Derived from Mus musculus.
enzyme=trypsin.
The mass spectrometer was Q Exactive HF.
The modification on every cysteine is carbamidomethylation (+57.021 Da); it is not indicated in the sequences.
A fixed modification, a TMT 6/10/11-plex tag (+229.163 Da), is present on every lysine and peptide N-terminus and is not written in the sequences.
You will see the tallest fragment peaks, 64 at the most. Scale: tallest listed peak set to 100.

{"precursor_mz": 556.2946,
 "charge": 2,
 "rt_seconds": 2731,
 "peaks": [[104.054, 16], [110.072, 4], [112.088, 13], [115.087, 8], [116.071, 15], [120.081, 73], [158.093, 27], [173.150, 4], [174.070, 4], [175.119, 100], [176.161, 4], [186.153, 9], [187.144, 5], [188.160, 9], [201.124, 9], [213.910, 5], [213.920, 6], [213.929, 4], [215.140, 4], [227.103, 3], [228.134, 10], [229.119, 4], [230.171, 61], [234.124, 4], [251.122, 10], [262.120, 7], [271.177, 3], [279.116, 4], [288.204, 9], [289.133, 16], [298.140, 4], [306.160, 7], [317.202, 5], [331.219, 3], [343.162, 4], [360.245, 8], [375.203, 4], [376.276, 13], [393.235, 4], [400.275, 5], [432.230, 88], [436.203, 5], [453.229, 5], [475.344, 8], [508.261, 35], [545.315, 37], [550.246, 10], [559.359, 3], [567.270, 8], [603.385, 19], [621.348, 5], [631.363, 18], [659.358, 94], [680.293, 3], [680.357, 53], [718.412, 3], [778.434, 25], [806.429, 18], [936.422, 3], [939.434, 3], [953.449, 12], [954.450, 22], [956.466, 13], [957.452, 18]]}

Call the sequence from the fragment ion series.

Neutral mass 1110.575 Da (precursor m/z 556.2946, 2+).

y ladder, starting at 19.018 for water plus a proton, read from the C-terminus:
y1 175.119: +156.101 = R
y2 306.160: +131.041 = M
y3 453.229: +147.069 = F
y4 567.270: +114.041 = N
y5 680.357: +113.087 = L/I
Remaining mass between the last y ion and MH+: 431.22 = a gap that fits A + M, or D + S, after taking off the terminal +229.16 (order open)

With a proton (1.007) as the starting point, the b ladder from the N-terminus reads:
b1 317.202: +316.195 = S with the terminal +229.16
b2 432.230: +115.028 = D
b3 545.315: +113.085 = L/I
b4 659.358: +114.043 = N
b5 806.429: +147.071 = F
(MH+ - H2O) less the final b ion: 287.14 = a gap that fits M + R, or T + W (order open)

Match: SDLNFMR, calculated mass 1110.569 Da. The steps do not tell L from I, so the letters chosen there are not shown by the ladders.

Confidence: confident
Labelled peaks:
175.119  y1
306.160  y2
453.229  y3
567.270  y4
680.357  y5
317.202  b1
432.230  b2
545.315  b3
659.358  b4
806.429  b5
158.093  y1-NH3
289.133  y2-NH3
436.203  y3-NH3
550.246  y4-NH3
631.363  a4
778.434  a5
201.124  internal-DL-CO
228.134  internal-LN
229.119  internal-DL
234.124  internal-NF-CO
251.122  internal-FM-CO
262.120  internal-NF
279.116  internal-FM
343.162  internal-DLN
375.203  internal-LNF
104.054  M immonium
112.088  R-NH3 immonium
120.081  F immonium
230.171  cleaved tag